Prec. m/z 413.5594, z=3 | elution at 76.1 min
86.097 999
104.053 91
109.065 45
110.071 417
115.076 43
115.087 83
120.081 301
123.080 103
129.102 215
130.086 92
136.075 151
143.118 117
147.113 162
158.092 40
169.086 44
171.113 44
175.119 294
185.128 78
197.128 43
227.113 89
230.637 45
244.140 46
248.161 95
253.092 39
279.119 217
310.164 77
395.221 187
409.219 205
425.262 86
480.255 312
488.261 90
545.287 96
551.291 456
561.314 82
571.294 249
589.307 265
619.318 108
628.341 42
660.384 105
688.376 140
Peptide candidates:
1. SRPFTVAASFR (99%)
Molecular formula: C56H87N17O15
Precursor mass error: -0.3 ppm
Explained intensity: 42%
Backbone bonds with an ion: 7 of 10
Source protein: LIM domain and actin-binding protein 1 (Lima1, Q9ERG0)
Protein positions: 586-596
Order not shown by the fragments: S1-R2, P3-F4, S9-F10
Ions assigned: {"y1": 175.119, "y3": 409.219, "y4": 480.255, "y5": 551.291, "b2": 244.140, "b4": 488.261, "b5": 589.307, "b6": 688.376, "y1-NH3": 158.092, "b2-NH3": 227.113, "b5-H2O": 571.294, "a5": 561.314, "a6": 660.384, "imm. F": 120.081}

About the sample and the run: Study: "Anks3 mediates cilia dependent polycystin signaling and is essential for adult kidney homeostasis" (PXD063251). The sample is from Mus musculus. Experimental condition: strain: Pkd1 flox/flox; Pax8rtTA; TetOCre; material: primary kidney cell culture; extract: anti-Anks3 immunoprecipitate, 75 kDa gel band. For digestion, trypsin was used. Instrument: Q Exactive Plus.